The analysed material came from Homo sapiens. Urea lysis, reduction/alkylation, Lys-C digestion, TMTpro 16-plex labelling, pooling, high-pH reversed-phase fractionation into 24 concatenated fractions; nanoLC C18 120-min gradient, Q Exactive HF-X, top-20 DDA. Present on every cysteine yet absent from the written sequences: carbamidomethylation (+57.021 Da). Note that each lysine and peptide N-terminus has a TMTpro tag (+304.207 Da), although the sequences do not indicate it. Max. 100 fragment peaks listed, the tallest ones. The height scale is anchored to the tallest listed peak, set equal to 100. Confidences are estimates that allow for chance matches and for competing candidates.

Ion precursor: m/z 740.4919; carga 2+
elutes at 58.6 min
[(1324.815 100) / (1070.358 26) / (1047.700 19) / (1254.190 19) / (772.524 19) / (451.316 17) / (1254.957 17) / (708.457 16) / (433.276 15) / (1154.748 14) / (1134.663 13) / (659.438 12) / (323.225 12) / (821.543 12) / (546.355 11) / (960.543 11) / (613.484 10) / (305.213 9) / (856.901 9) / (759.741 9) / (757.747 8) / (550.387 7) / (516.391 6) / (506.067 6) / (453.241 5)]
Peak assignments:
y1: 451.316
y2: 550.387
y4: 708.457
y5: 821.543
y7: 1047.700
b1: 433.276
b2: 546.355
b3: 659.438
b4: 772.524
tag ion: 305.213
First choice: QLLISAVK, probability 99%
Chemical formula: C56[13C]14H124N12[15N]4O17; Explained intensity: 34%; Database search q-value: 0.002; Protein match: Ribonuclease P protein subunit p14 (RPP14, O95059); Location: 42-49; Measured neutral mass: 1478.969 Da; Residues the ladder does not order: S5-A6